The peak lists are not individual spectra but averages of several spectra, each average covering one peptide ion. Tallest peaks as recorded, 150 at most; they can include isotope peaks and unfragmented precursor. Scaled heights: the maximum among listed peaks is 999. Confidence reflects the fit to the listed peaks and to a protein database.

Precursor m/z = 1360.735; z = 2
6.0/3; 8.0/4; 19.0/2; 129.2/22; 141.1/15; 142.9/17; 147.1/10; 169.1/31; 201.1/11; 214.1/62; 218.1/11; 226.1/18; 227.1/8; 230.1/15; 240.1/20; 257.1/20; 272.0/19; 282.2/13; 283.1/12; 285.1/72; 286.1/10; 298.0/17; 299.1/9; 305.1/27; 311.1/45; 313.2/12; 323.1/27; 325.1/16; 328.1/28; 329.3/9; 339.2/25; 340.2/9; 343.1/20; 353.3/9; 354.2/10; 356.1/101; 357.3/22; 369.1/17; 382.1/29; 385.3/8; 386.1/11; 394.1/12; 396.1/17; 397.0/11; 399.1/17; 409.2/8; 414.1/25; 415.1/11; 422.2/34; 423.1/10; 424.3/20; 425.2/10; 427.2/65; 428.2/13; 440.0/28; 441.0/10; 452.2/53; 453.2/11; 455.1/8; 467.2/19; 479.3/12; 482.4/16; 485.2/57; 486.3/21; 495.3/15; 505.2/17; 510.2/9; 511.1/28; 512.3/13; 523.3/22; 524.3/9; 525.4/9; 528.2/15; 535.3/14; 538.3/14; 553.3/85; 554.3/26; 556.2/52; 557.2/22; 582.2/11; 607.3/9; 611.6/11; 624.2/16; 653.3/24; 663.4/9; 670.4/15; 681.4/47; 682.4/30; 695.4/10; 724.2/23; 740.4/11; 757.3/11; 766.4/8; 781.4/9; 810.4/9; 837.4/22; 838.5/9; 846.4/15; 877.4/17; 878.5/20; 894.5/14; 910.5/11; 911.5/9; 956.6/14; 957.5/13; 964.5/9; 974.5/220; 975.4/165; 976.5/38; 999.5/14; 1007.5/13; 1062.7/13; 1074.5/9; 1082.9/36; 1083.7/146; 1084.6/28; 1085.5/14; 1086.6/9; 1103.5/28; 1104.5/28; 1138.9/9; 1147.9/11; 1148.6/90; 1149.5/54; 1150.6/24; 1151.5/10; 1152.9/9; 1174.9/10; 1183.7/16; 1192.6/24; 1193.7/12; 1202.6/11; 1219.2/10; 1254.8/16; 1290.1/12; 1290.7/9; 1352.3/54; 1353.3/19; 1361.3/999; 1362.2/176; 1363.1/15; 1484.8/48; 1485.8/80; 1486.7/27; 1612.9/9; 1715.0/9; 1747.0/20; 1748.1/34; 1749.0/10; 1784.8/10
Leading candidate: AAAAAAEPALGLTKPNAVEPPQVTFSAK
How sure: secure, 99%
Next best: -
Mods: none
Monoisotopic mass: 2719.4545 Da
Order not shown by the fragments: P15-A17, P21-V23
What each peak is: b2 at 142.9, y1 at 147.1, y2-NH3 at 201.1, b3 at 214.1, y2 at 218.1, a4 at 257.1, b4 at 285.1, y3 at 305.1, a5 at 328.1, b5 at 356.1, b5 isotope at 357.3, b6-H2O at 409.2, b6 at 427.2, b6 isotope at 428.2, y4 at 452.2, y4 isotope at 453.2, a7 at 528.2, y5-H2O at 535.3, b7-H2O at 538.3, y5 at 553.3, y5 isotope at 554.3, b7 at 556.2, b7 isotope at 557.2, b8 at 653.3, b9 at 724.2, b10 at 837.4, b10 isotope at 838.5, y8 at 877.4, b11 at 894.5, y9 at 974.5, y9 isotope at 975.4, b12 at 1007.5, y10 at 1103.5, y11 at 1202.6, y14 at 1484.8, y15 at 1612.9, b19 at 1747.0

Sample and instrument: Derived from Zea mays. Dissociation method: HCD. Low-resolution MS/MS; allow 0.5 m/z on fragment masses.